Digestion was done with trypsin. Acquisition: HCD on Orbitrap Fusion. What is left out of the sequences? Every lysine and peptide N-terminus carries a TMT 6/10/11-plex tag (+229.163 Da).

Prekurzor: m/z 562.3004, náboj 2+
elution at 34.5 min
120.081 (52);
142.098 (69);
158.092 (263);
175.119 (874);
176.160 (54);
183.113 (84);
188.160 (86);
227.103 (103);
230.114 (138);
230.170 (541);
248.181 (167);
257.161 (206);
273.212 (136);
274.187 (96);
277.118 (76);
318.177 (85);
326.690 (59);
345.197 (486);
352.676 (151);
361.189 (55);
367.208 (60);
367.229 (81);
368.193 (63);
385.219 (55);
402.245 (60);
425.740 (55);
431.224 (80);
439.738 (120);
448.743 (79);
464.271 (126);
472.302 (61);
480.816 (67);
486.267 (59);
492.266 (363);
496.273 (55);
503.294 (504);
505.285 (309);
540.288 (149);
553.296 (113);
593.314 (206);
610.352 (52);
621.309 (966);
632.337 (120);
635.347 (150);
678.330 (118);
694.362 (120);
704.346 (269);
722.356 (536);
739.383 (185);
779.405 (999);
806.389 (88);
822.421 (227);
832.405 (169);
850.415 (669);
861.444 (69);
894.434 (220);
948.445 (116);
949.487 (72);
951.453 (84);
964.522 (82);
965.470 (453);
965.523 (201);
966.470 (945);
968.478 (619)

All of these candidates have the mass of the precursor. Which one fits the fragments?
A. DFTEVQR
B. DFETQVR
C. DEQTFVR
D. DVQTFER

Chosen: B (DFETQVR). Matches among the b and y ions: 9 for A, 12 for B, 6 for C and 4 for D.

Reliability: 0.99
Explained peaks: 779.405 (y6), 621.309 (b3), 175.119 (y1), 850.415 (b5), 230.170 (intact tag), 722.356 (b4), 503.294 (y4), 345.197 (b1), 492.266 (b2), 704.346 (b4-H2O), 158.092 (y1-NH3), 822.421 (a5), 593.314 (a3), 257.161 (y2-NH3), 832.405 (b5-H2O), 230.114 (internal TQ), 464.271 (a2), 694.362 (a4), 632.337 (y5), 553.296 (p-H2O++), 274.187 (y2), 277.118 (internal FE), 949.487 (b6), 402.245 (y3), 486.267 (y4-NH3), 385.219 (y3-NH3), 120.081 (immonium F)